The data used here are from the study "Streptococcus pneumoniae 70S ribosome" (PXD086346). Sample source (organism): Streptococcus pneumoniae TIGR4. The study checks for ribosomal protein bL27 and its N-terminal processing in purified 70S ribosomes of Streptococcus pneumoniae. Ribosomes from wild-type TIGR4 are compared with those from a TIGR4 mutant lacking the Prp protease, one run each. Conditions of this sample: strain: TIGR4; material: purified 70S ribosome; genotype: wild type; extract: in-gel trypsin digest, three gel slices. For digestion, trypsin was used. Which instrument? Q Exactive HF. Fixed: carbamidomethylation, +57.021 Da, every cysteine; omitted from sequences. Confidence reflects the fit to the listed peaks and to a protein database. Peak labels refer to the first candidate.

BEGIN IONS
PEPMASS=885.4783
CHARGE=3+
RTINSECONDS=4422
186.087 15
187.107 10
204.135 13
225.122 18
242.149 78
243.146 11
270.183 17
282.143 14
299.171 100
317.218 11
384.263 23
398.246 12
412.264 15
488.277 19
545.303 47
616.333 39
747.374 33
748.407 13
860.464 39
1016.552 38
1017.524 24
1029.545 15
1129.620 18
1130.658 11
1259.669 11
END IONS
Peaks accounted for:
internal QG 186.087
y2-17 187.107
y2 204.135
b2-17 225.122
b2 242.149
internal NK 243.146
internal GIV 270.183
b3-17 282.143
b3 299.171
y3 317.218
y5 488.277
y6 545.303
y7 616.333
y8 747.374
y9 860.464
y11 1016.552
y12 1129.620
Call: IQGIVSPETTNKQELGVLMAGGNLGK
Match probability: 0.90
Mass error: +0.8 ppm; Bonds covered: 11 of 25; Protein's organism: Streptococcus pneumoniae; Measured neutral mass: 2653.413 Da; Order not shown by the fragments: I1-Q2, I4-E14, G16-V17, G22-N23, G25-K26